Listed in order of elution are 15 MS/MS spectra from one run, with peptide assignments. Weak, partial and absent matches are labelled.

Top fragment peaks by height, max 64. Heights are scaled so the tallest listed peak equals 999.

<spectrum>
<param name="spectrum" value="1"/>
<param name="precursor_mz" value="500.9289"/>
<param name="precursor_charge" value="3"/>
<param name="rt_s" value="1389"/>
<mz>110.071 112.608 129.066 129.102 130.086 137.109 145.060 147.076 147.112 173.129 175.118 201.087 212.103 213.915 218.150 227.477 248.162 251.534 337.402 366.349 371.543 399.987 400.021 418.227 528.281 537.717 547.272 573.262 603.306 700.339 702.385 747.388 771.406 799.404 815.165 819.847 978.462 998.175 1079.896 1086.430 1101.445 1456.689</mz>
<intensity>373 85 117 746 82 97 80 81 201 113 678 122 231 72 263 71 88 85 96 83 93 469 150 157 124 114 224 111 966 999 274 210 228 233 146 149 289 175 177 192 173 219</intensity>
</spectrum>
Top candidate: SRGPASSGVVGGPGSTK, probability 90%
Calculated monoisotopic mass: 1499.7692 Da
Assignments: 129.102 is y1-H2O, 130.086 is y1-NH3, 147.112 is y1, 212.103 is int GGP, 248.162 is y2, 528.281 is y6-H2O, 603.306 is y7, 700.339 is b8, 702.385 is y8, 771.406 is a9, 799.404 is b9

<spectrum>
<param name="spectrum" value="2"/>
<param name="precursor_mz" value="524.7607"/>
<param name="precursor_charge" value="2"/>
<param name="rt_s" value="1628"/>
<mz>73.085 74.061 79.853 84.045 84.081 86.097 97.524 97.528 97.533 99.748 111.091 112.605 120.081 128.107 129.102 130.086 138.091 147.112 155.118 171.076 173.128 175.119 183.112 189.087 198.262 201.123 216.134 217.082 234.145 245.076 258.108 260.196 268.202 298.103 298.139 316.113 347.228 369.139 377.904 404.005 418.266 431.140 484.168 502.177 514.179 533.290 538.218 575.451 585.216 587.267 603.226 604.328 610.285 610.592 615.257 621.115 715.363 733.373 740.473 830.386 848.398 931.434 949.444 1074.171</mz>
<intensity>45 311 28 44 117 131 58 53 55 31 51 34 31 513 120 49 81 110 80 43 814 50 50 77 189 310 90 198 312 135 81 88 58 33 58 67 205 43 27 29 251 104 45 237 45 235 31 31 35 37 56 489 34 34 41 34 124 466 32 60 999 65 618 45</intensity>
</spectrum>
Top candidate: VTDEADALSK, probability 99%
Calculated monoisotopic mass: 1047.5084 Da
Assignments: 74.061 is imm(T), 84.045 is imm(E-H2O), 84.081 is imm(K-NH3), 86.097 is imm(L/I), 129.102 is y1-H2O, 130.086 is y1-NH3, 147.112 is y1, 173.128 is a2, 183.112 is b2-H2O, 189.087 is int TD-CO, 201.123 is b2, 216.134 is y2-H2O, 217.082 is int TD, 234.145 is y2, 245.076 is int DE, 258.108 is int ADA, 298.103 is int DEA-H2O, 298.139 is b3-H2O, 316.113 is int DEA, 347.228 is y3, 418.266 is y4, 431.140 is int DEAD, 533.290 is y5, 604.328 is y6, 715.363 is y7-H2O, 733.373 is y7, 830.386 is y8-H2O, 848.398 is y8, 931.434 is y9-H2O, 949.444 is y9

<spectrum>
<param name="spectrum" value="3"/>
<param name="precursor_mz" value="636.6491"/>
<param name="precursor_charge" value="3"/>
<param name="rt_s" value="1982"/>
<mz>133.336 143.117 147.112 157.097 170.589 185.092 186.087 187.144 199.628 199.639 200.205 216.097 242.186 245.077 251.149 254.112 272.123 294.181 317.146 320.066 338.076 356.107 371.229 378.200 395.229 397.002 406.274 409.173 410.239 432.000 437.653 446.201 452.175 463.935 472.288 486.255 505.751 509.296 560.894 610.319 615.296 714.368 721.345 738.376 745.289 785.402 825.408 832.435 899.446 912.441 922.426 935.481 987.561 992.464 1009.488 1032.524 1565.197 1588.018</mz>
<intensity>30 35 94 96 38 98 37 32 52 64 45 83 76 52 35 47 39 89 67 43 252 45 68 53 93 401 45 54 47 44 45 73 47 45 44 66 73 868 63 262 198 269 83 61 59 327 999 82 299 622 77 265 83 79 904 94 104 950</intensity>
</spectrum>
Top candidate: LKEDEVANPSSQTNTFK, probability 99%
Calculated monoisotopic mass: 1906.9272 Da
Assignments: 147.112 is y1, 157.097 is int PS-CO, 185.092 is int PS, 186.087 is int AN, 216.097 is int SQ, 242.186 is b2, 245.077 is int ED, 254.112 is int PSS-H2O, 272.123 is int PSS, 294.181 is y2, 317.146 is int SQT, 371.229 is b3, 378.200 is y3-NH3, 395.229 is y3, 486.255 is b4, 610.319 is y5, 615.296 is b5, 714.368 is b6, 721.345 is y6-NH3, 738.376 is y6, 785.402 is b7, 825.408 is y7, 899.446 is b8, 912.441 is y8, 992.464 is y9-NH3, 1009.488 is y9

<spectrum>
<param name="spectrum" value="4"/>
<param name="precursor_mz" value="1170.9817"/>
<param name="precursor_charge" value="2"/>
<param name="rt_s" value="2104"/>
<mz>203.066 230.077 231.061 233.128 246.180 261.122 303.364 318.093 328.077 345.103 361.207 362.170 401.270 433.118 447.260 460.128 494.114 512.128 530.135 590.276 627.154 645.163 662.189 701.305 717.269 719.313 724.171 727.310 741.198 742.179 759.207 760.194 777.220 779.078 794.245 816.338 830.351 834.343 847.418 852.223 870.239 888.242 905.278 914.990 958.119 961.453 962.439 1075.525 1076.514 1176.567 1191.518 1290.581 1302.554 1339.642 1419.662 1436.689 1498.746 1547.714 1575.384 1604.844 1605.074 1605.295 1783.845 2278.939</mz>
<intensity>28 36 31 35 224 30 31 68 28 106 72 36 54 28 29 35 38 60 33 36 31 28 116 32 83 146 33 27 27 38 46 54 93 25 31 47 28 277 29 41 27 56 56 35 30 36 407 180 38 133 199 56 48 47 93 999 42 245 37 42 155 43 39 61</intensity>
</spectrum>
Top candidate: SDDDNDDQPYTIKDENDDVK, probability 99%
Calculated monoisotopic mass: 2339.9513 Da
Assignments: 203.066 is b2, 230.077 is int DN, 231.061 is int DD, 233.128 is int PY-CO, 246.180 is y2, 261.122 is int PY, 318.093 is b3, 345.103 is int DDN, 361.207 is y3, 362.170 is int PYT, 433.118 is b4, 460.128 is int DDDN, 530.135 is b5-NH3, 590.276 is y5, 645.163 is b6-NH3, 662.189 is b6, 701.305 is y6-H2O, 719.313 is y6, 759.207 is b7-H2O, 760.194 is b7-NH3, 777.220 is b7, 816.338 is y7-H2O, 834.343 is y7, 888.242 is b8-NH3, 905.278 is b8, 962.439 is y8, 1075.525 is y9, 1176.567 is y10, 1339.642 is y11, 1419.662 is y12-NH3, 1436.689 is y12, 1547.714 is y13-NH3

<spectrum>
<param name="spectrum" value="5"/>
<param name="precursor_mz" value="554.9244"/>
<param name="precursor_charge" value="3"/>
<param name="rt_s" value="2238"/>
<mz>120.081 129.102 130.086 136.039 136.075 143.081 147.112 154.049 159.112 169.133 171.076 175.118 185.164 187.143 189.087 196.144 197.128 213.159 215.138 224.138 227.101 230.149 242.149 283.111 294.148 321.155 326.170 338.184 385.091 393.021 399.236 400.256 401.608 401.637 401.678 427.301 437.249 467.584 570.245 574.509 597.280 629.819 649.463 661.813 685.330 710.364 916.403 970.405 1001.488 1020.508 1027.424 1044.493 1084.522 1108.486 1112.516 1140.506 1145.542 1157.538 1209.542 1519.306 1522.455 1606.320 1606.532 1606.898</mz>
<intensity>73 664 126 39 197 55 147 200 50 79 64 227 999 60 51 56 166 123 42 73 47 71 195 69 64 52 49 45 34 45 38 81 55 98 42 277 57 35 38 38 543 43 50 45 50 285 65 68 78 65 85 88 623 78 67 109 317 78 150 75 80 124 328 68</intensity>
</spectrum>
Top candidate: SM(ox)SEKPYNIC(cam)VYR, probability 99%
Calculated monoisotopic mass: 1661.7542 Da
Assignments: 136.075 is imm(Y), 171.076 is b2-CH4SO, 175.118 is y1, 321.155 is y2-NH3, 338.184 is y2, 437.249 is y3, 597.280 is y4, 710.364 is y5, 1084.522 is y8

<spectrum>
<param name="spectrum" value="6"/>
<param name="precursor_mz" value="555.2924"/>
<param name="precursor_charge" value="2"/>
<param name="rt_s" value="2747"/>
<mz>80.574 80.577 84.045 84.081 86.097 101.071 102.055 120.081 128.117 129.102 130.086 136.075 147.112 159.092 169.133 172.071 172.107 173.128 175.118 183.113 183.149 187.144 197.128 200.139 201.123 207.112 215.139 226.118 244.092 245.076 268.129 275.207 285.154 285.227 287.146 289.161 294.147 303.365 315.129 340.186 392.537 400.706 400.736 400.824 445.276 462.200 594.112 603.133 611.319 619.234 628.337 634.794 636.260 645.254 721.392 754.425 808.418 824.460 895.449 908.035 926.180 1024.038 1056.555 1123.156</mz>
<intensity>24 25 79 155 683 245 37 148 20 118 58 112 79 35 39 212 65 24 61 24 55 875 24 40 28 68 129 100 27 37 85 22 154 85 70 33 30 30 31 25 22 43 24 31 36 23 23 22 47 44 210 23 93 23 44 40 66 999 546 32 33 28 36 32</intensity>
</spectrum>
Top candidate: TLSSFENAIK, probability 95%
Calculated monoisotopic mass: 1108.5764 Da
Assignments: 84.045 is imm(E-H2O), 84.081 is imm(K-NH3), 86.097 is imm(L/I), 102.055 is imm(E), 120.081 is imm(F), 129.102 is y1-H2O, 130.086 is y1-NH3, 147.112 is y1, 173.128 is int LS-CO, 183.113 is int LS-H2O, 187.144 is a2, 197.128 is b2-H2O, 201.123 is int LS, 215.139 is b2, 244.092 is int EN, 315.129 is int ENA, 445.276 is y4, 462.200 is int FENA, 721.392 is y6, 808.418 is y7, 895.449 is y8
Likely also present: NGIPVPLEGGR, 2+, precursor 554.81. Ions: 172.071 is b2, 175.118 is y1, 285.154 is b3, 289.161 is y3, 628.337 is y6, 824.460 is y8

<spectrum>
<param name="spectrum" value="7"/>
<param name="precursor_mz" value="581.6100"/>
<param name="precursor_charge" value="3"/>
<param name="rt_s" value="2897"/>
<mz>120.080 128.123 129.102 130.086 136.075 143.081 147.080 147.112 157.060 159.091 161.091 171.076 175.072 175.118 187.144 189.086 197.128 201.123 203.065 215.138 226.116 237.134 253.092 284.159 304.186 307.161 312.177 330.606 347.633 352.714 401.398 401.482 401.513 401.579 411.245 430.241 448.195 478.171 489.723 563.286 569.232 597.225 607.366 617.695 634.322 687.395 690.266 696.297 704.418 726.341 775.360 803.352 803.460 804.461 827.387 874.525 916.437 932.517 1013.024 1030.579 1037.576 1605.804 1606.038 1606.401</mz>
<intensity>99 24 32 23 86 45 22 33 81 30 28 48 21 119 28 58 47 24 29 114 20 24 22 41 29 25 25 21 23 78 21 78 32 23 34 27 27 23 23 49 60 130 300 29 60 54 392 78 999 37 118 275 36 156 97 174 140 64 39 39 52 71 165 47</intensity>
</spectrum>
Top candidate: SDTDRDILTENDHVL, probability 90%
Calculated monoisotopic mass: 1741.8119 Da
Assignments: 175.072 is a2, 203.065 is b2, 690.266 is b6, 726.341 is y6, 775.360 is a7, 803.352 is b7, 827.387 is y7, 916.437 is b8
Likely also present: STITSTDYGLPPVVHR, 3+, precursor 581.64. Ions: 175.118 is y1, 189.086 is b2, 312.177 is y2, 411.245 is y3, 607.366 is y5, 704.418 is y6, 874.525 is y8

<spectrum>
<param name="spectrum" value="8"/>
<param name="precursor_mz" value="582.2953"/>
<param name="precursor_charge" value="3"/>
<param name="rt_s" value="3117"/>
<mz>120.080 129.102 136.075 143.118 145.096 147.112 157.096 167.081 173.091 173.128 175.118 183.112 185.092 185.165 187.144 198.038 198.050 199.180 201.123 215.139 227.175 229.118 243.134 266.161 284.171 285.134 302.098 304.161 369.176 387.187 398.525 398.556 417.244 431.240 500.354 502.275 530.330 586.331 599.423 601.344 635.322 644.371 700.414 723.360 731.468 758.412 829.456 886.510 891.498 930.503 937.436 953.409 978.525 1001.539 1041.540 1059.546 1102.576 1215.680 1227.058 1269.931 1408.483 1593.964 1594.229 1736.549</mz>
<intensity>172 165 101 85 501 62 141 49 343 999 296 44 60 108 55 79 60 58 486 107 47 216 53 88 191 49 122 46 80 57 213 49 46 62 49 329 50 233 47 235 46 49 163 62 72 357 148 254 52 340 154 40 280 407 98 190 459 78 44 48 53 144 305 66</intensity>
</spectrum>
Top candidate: TAVEGDIETEVVAFHK, probability 99%
Calculated monoisotopic mass: 1743.8679 Da
Assignments: 120.080 is imm(F), 129.102 is y1-H2O, 145.096 is a2, 147.112 is y1, 173.091 is b2, 266.161 is y2-H2O, 284.171 is y2, 302.098 is int EGD, 431.240 is y3, 502.275 is y4, 601.344 is y5, 635.322 is y11-H2O++, 700.414 is y6, 829.456 is y7, 930.503 is y8, 1041.540 is y9-H2O, 1059.546 is y9

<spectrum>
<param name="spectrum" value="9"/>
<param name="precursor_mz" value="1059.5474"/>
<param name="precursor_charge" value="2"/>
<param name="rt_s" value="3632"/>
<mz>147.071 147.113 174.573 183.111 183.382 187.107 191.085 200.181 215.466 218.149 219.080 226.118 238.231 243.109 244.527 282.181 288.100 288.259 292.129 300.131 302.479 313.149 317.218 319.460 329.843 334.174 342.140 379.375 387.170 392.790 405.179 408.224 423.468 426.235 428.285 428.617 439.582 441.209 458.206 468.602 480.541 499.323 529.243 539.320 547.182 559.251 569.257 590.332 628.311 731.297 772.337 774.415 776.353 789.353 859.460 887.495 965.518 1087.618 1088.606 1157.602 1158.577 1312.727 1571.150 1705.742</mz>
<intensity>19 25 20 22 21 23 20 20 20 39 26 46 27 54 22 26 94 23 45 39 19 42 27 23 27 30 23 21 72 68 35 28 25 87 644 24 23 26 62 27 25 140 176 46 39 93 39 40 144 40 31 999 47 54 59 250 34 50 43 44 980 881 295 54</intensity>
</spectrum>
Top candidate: IGYAGNTEPQSIIPSC(cam)IAVK, probability 90%
Calculated monoisotopic mass: 2117.0827 Da
Assignments: 147.113 is y1, 243.109 is int AGN, 292.129 is int GYA, 313.149 is int PQS, 317.218 is y3, 334.174 is b3, 426.235 is int PQSI, 458.206 is int IPSC(cam), 529.243 is int PSC(cam)IA, 539.320 is int PQSII, 559.251 is b6-NH3, 590.332 is y5, 628.311 is int PSC(cam)IAV, 774.415 is y7, 887.495 is y8, 1087.618 is y10, 1312.727 is y12

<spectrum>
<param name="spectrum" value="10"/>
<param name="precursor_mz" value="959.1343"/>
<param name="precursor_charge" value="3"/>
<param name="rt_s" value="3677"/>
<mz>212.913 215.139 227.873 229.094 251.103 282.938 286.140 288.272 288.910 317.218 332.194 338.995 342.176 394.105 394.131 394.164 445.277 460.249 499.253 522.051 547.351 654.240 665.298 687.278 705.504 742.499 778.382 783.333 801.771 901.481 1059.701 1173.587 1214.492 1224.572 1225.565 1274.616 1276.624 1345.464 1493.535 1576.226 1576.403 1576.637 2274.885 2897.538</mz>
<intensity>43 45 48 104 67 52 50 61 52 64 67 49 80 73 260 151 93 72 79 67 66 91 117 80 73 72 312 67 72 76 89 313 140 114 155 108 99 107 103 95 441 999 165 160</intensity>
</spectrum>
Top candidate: NNLADHLPYADYTLTGTNNNDIQGIK, probability 90%
Calculated monoisotopic mass: 2874.3784 Da
Assignments: 229.094 is b2, 317.218 is y3, 342.176 is b3, 445.277 is y4, 499.253 is y9-H2O++, 665.298 is b6, 778.382 is b7, 901.481 is y8, 1173.587 is y11, 1224.572 is b11, 1225.565 is b11 isotope, 1274.616 is y12

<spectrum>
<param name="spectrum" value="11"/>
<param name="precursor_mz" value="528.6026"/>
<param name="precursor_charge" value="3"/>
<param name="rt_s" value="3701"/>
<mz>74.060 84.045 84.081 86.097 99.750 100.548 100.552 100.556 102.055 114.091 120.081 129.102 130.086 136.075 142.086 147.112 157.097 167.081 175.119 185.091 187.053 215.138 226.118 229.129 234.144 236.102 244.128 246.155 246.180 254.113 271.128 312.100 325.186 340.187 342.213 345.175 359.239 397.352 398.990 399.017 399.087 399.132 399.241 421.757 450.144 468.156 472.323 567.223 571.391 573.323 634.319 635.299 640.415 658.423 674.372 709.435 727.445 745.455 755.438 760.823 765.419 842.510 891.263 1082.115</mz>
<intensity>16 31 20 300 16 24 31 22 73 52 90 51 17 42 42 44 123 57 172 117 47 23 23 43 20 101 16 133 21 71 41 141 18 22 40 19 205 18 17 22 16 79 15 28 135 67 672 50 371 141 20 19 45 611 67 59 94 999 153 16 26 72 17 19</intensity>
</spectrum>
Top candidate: FDTNELVIQYDVK, probability 85%
Calculated monoisotopic mass: 1582.7879 Da
Assignments: 74.060 is y1++, 84.045 is imm(E-H2O), 84.081 is imm(K-NH3), 86.097 is imm(L/I), 102.055 is imm(E), 120.081 is imm(F), 129.102 is y1-H2O, 130.086 is y1-NH3, 136.075 is imm(Y), 147.112 is y1, 246.180 is y2, 634.319 is y5-H2O, 635.299 is y5-NH3, 765.419 is y6

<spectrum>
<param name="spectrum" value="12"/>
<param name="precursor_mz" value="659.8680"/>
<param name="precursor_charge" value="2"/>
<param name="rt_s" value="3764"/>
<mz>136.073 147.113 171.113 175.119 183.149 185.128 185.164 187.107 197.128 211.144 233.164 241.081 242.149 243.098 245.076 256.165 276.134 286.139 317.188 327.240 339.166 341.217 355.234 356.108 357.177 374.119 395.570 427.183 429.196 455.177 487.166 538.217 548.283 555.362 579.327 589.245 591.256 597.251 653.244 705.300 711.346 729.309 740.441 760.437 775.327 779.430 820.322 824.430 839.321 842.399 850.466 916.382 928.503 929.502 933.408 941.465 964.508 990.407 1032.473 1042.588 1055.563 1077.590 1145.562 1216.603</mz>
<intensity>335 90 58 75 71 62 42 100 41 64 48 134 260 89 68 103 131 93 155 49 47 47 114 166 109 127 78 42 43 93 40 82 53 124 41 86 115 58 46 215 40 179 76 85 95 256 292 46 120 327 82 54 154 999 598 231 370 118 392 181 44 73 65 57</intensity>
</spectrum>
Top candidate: GALLNAGFLEVSK, probability 90%
Calculated monoisotopic mass: 1317.7293 Da
Assignments: 147.113 is y1, 242.149 is b3, 327.240 is a4, 355.234 is b4, 579.327 is b7-H2O, 779.430 is y7, 850.466 is y8, 964.508 is y9, 1077.590 is y10
Likely also present: GAFIGMNAPLIGR, 2+, precursor 658.86. Ions: 175.119 is y1, 276.134 is b3, 555.362 is y5, 740.441 is y7, 928.503 is y9

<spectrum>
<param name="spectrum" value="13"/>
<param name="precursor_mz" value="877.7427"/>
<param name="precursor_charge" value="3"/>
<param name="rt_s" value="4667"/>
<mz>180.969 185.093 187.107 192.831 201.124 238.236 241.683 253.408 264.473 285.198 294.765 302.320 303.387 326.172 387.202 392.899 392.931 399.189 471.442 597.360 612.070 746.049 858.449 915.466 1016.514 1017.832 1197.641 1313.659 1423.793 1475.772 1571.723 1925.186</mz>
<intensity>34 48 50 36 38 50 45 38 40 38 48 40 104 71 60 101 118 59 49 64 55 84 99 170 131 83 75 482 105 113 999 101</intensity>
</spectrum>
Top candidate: TDSPSVDSPIDGFPAETGPFYLYR, probability 60%
Assignments: 326.172 is int PID, 399.189 is int PSVD, 858.449 is y6, 915.466 is y7, 1016.514 is y8, 1313.659 is y11

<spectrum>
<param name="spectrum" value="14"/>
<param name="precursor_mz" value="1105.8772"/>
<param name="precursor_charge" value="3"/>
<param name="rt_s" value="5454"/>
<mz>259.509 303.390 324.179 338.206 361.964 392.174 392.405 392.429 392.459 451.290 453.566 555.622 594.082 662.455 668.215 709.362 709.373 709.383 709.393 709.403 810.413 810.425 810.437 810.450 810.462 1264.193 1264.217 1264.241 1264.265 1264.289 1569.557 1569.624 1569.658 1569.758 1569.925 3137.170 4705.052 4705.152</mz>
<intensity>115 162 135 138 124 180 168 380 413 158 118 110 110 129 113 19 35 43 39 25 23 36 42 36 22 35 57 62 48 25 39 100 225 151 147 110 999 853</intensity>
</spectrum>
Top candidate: (pyro)-QILLASFDQAIHTTNWEDDPQVTFTNLSK, probability 60%
Assignments: 338.206 is b3, 451.290 is b4, 709.393 is y6, 810.413 is b15-NH3++, 810.437 is y7

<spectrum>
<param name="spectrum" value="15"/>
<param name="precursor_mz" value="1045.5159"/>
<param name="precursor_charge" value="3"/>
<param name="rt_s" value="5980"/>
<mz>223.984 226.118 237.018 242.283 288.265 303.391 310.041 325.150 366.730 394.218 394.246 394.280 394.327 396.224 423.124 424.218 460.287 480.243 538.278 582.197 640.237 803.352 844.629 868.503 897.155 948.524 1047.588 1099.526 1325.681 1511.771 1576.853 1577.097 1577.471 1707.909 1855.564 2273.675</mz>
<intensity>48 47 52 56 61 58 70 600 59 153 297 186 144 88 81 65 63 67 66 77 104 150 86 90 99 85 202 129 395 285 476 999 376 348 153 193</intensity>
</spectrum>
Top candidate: (pyro)-QVNVPGAGYEDLSNPVSVYDVNNFLTALR, probability 90%
Calculated monoisotopic mass: 3133.5356 Da
Assignments: 226.118 is int PGA, 325.150 is b3, 396.224 is a4, 424.218 is b4, 460.287 is y4, 948.524 is y8, 1047.588 is y9, 1325.681 is y11, 1511.771 is y13, 1707.909 is y15

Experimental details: The origin of the sample is Schistosoma mansoni. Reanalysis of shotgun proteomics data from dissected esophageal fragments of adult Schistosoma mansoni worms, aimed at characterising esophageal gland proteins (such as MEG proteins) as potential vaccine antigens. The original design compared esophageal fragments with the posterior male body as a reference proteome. Conditions of this sample: material: esophageal fragment of adult worm; time: adult, 45 days after mouse infection. Peptides were produced with trypsin as the protease. For these measurements the instrument was Q Exactive HF.